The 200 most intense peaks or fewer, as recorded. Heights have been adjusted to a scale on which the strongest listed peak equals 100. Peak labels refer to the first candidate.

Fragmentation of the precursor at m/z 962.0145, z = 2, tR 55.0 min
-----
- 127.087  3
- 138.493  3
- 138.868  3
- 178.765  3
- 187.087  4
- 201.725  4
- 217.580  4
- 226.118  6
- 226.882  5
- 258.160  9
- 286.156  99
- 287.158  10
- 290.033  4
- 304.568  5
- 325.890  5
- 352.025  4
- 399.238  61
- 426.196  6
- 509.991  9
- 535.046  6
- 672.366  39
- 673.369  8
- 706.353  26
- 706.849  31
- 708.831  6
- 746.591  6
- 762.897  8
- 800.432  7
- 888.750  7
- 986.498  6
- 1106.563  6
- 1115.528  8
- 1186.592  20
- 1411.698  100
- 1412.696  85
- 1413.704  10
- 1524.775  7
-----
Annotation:
ion	m/z
int(PQ)	226.118
a2	258.160
b2	286.156
b2+i	287.158
b3	399.238
int(PQAE)	426.196
y6	672.366
y6+i	673.369
y12^2	706.353
y12^2+i	706.849
y13^2	762.897
y7	800.432
y8	986.498
b9-NH3	1106.563
y9	1115.528
y10	1186.592
y12	1411.698
y12+i	1412.696
y12+2i	1413.704
y13	1524.775
Candidate: VWILPQAEWQPGETLR (near certain, 99%)
Mods: none; Cleavages seen: 8 of 15; Neutral mass: 1922.014 Da

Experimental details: Biological source: Homo sapiens. Fragmentation = HCD.